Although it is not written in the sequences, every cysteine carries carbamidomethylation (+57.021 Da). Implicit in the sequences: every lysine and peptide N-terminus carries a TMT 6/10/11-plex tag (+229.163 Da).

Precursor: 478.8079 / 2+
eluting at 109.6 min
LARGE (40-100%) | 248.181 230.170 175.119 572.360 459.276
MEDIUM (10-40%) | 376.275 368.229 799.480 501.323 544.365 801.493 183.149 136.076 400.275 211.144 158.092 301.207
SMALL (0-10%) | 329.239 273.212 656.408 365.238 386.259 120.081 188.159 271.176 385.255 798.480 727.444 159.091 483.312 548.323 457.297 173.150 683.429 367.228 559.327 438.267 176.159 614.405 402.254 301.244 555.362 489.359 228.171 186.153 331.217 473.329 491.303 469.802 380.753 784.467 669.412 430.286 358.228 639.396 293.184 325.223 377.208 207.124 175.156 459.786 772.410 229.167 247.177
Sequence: AGTLPLR
Confidence: 90%
Mods: only the fixed ones | Calculated monoisotopic mass: 955.6018 Da | Error: -0.5 ppm | Taxon: Homo sapiens | Precursor neutral mass: 955.601 Da
Interpreted peaks:
- y1-17, 158.09
- y1, 175.12
- tag ion, 230.17
- y2-17, 271.18
- a1, 273.21
- b1, 301.21
- b2, 358.23
- y3-17, 368.23
- y3, 385.26
- b3, 459.28
- precursor-18^2, 469.80
- a4, 544.37
- b4, 572.36
- y6, 656.41
- b5, 669.41

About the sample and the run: The material is from Homo sapiens. Sample conditions: material: lung tissue; clinical group: never-smoker lung adenocarcinoma without EGFR or ALK alteration; extract: tryptic peptides, high-pH reversed-phase fraction, global proteome; fraction: 1. Digestion was done with trypsin. The instrument in this experiment was Q Exactive; ions were fragmented by HCD.